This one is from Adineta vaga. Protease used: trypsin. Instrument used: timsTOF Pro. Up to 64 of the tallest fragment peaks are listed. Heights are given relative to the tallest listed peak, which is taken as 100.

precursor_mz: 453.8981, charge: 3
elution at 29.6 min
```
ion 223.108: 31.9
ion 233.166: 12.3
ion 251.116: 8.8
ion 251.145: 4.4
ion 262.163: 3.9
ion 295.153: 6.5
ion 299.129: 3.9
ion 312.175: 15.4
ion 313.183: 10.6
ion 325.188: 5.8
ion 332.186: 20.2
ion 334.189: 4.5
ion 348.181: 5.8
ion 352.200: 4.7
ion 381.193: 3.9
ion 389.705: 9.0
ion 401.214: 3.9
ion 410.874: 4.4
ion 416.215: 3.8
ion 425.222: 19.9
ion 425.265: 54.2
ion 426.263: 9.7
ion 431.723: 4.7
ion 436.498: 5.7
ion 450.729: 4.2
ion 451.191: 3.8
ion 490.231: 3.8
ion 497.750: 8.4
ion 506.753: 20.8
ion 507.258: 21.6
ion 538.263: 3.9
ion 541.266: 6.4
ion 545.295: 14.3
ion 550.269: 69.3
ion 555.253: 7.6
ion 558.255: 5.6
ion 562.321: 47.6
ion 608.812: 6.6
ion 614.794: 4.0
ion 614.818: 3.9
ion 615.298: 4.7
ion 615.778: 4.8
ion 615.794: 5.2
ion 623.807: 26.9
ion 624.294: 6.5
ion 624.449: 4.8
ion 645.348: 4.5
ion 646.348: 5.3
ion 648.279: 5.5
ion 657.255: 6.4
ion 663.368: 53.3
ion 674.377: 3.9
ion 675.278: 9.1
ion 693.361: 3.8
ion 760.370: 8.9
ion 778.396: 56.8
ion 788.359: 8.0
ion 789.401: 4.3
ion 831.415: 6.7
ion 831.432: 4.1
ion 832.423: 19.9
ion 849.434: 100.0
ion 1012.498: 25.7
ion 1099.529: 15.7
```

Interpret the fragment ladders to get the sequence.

From precursor m/z 453.8981 and charge 3+, the neutral mass comes to 1358.672 Da.

y series, read from the C-terminus, starting from water plus a proton (19.018):
y2 312.175: +293.157 = a gap, perhaps H + R
y3 425.265: +113.090 = L/I
y4 562.321: +137.056 = H
y5 663.368: +101.047 = T
y6 778.396: +115.028 = D
y7 849.434: +71.038 = A
y8 1012.498: +163.064 = Y
y9 1099.529: +87.031 = S
The gap from the last y ion to the whole peptide (MH+) is 260.15, which corresponds to a gap, perhaps F + L/I

Combined: (260.15 Da)SYADTHL(293.157 Da). These steps give only the mass of each gap. Leu and Ile weigh the same, so both are written L.

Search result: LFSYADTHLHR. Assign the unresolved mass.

260.15: LF, 260.152 by calculation
293.157: HR, 293.160 by calculation
Total: 1358.673 Da calculated, 1358.672 Da from the precursor.

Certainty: firm
Marked peaks:
| m/z | ion |
|---|---|
| 312.18 | y2 |
| 425.27 | y3 |
| 562.32 | y4 |
| 663.37 | y5 |
| 332.19 | y5++ |
| 778.40 | y6 |
| 389.71 | y6++ |
| 849.43 | y7 |
| 425.22 | y7++ |
| 1012.50 | y8 |
| 506.75 | y8++ |
| 1099.53 | y9 |
| 550.27 | y9++ |
| 623.81 | y10++ |
| 295.15 | y2-NH3 |
| 545.30 | y4-NH3 |
| 646.35 | y5-NH3 |
| 381.19 | y6-NH3++ |
| 831.42 | y7-H2O |
| 416.22 | y7-H2O++ |
| 497.75 | y8-H2O++ |
| 541.27 | y9-H2O++ |
| 614.79 | y10-H2O++ |
| 615.30 | y10-NH3++ |
| 233.17 | a2 |
| 334.19 | internal THL-H2O |
| 352.20 | internal THL |
| 507.26 | y8++ isotope |
| 615.79 | y10-NH3++ isotope |